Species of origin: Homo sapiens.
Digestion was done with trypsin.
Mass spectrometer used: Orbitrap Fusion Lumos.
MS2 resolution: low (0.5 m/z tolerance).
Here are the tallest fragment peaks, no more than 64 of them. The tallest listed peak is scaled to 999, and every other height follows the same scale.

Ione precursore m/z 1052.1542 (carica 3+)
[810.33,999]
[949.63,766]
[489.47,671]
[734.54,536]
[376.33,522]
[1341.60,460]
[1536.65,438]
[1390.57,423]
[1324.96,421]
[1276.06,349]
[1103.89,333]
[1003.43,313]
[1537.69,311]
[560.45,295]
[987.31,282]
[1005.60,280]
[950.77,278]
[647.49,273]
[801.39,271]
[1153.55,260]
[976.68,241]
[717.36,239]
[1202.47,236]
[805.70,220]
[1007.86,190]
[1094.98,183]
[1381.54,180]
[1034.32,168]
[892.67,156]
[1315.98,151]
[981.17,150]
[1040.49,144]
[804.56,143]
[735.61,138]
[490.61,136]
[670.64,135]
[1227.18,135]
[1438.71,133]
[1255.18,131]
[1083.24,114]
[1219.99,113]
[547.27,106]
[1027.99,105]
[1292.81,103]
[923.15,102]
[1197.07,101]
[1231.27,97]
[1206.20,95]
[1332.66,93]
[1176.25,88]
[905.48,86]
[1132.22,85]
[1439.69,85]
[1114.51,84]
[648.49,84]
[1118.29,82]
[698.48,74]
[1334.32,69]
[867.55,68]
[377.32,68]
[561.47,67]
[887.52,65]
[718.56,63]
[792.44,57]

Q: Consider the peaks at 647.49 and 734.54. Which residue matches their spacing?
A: With a residue mass of 87.03, serine (S) matches the gap of 87.05.

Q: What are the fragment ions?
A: 376.33 y1 +K[+229.1629], 489.47 y2 +L, 560.45 y3 +A, 647.49 y4 +S, 734.54 y5 +S, 805.70 y6 +A, 892.67 y7 +S, 949.63 y8 +G, 810.33 y15²⁺, 923.15 y17²⁺ +PE, 1176.25 y21²⁺, 1219.99 y22²⁺ +S, 1276.06 y23²⁺ +L, 547.27 b3 +[+229.1629]-SDD, 717.36 b5 +GL, 804.56 b6 +S, 905.48 b7 +T, 976.68 b8 +A, 1536.65 b12, 1103.89 b19²⁺, 1132.22 b20²⁺ +G, 1390.57 b26²⁺, 1227.18 y23-H3PO4²⁺, 1438.71 b12-H3PO4, 1083.24 b20-H3PO4²⁺, 1324.96 b25-H2O²⁺, 1341.60 b26-H3PO4²⁺, 377.32 y1 M+1, 490.61 y2 M+1, 561.47 y3 M+1, 648.49 y4 M+1, 718.56 b5 M+1, 735.61 y5 M+1, 950.77 y8 M+1, 1439.69 b12-H3PO4 M+1, 1537.69 b12 M+1

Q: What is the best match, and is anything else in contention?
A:
* [+229.1629]-SDDGLSTAS[+79.9663]S[+79.9663]PEPGTSDLVGSASSALK[+229.1629]	0.90

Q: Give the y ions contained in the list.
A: y1, y2, y3, y4, y5, y6, y7, y8, y15, y17, y21, y22 and y23.

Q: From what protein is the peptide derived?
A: BCL11 transcription factor A (BCL11A, Q9H165), residues 438 to 464.

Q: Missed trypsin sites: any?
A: No.